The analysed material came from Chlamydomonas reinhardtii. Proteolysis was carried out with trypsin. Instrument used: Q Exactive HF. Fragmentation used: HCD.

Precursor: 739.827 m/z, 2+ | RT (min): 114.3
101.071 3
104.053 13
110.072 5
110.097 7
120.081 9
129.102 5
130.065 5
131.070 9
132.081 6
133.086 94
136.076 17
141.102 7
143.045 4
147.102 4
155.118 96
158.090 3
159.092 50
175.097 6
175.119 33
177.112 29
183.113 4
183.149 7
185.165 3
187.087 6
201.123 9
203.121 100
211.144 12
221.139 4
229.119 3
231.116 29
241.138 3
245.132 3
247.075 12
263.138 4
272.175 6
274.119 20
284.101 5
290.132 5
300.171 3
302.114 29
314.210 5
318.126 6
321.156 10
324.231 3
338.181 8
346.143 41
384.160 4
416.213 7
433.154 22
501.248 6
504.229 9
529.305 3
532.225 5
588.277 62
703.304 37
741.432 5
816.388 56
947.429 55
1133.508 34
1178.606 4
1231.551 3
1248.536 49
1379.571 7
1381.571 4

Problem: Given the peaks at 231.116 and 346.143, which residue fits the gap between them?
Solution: Gap 115.027: aspartate (D), residue mass 115.027.

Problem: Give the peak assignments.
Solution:
y1 175.119
y2 338.181
y3 501.248
y4 588.277
y5 703.304
y6 816.388
y7 947.429
y8 1133.508
y9 1248.536
y10 1379.571
b2 231.116
b3 346.143
b4 532.225
y1-NH3 158.090
y2-NH3 321.156
a2 203.121
a4 504.229
int(LD-CO) 201.123
int(LD) 229.119
int(ML) 245.132
int(MD) 247.075
int(DW-CO) 274.119
int(WM-CO) 290.132
int(DW) 302.114
int(WM) 318.126
int(MDW) 433.154
M immonium 104.053
Y immonium 136.076
W immonium 159.092

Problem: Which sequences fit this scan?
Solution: VMDWMLDSYYR
Assignment confidence: very high
Other possibilities: -

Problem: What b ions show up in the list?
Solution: b2, b3 and b4.

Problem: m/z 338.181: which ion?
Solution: Assignment for m/z 338.181: y2, i.e. the last 2 residues (YR), charge 1+.

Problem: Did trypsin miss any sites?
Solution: No, none.